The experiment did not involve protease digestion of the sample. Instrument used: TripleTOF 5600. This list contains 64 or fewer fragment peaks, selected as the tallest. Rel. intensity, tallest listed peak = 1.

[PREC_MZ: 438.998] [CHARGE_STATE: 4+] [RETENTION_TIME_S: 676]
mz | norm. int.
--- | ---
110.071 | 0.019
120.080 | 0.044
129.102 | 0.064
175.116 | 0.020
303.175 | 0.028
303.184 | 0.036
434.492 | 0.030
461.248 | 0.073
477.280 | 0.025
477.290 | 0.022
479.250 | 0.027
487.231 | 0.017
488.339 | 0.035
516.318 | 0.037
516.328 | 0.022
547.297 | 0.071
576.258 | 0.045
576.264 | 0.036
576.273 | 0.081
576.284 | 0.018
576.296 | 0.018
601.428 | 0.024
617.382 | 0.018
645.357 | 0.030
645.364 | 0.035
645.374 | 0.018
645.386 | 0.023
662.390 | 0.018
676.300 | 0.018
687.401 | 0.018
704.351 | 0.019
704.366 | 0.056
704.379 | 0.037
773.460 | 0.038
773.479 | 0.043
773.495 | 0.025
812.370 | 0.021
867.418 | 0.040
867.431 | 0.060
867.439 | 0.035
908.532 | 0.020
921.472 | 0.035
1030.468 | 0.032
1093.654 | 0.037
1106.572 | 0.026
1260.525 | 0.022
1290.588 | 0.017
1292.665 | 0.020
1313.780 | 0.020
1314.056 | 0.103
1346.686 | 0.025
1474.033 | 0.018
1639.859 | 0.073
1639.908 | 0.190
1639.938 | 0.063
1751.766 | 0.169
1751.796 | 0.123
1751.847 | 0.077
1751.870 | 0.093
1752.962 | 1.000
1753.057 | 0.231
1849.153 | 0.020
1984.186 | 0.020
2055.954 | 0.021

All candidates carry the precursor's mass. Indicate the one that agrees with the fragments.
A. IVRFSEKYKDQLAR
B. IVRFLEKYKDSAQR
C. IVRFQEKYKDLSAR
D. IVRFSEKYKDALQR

The answer is IVRFLEKYKDSAQR, option B.

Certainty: 99%
Fragment assignments:
175.116  y1
303.175  y2
461.248  y4
576.273  y5
704.366  y6
867.431  y7
1639.908  y13
547.297  y13³⁺
516.328  b4
1106.572  y9-H2O
434.492  precursor-H2O⁴⁺
1752.962  precursor
120.080  Imm-F